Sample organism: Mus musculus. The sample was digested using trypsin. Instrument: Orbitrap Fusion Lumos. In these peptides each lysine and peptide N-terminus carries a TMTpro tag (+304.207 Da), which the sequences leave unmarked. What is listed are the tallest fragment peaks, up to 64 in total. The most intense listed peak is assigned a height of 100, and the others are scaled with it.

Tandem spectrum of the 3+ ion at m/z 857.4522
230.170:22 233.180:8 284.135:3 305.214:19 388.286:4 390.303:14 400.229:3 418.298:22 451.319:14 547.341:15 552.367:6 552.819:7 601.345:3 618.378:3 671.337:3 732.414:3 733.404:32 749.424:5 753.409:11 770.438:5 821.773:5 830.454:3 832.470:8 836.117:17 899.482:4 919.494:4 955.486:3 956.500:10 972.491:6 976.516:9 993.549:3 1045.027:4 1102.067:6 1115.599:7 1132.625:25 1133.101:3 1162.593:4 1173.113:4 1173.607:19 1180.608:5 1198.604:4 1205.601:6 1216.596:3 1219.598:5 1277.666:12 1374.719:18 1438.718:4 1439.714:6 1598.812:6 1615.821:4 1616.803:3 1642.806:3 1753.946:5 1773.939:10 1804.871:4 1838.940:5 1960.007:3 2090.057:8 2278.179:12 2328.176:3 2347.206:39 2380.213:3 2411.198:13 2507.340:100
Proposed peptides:
1. LEADVSGRPPPTM(+15.99)EW(+31.99)TK - 55%
2. LEADVSGRPP(+15.99)PTMEW(+31.99)TK - 15%
3. LEADVSGRPPP(+15.99)TMEW(+31.99)TK - 15%
These differ only in where the modification sits.
Protein: Titin (Ttn, A2ASS6)
Location: 23270-23286
Neutral mass: 2569.335 Da
Peak assignments for the first candidate:
451.319  y1
552.367  y2
770.438  y3
899.482  y4
671.337  y8^2+
1438.718  y9
418.298  b1
547.341  b2
618.378  b3
733.404  b4
832.470  b5
1132.625  b8
753.409  y3-NH3
1180.608  y7-CH4SO
1277.666  y8-CH4SO
1374.719  y9-CH4SO
1773.939  y13-CH4SO
1960.007  y15-CH4SO
1115.599  b8-NH3
390.303  a1
836.117  parent-CH4SO^3+
400.229  VSGR internal
305.214  whole tag
1439.714  y9 isotope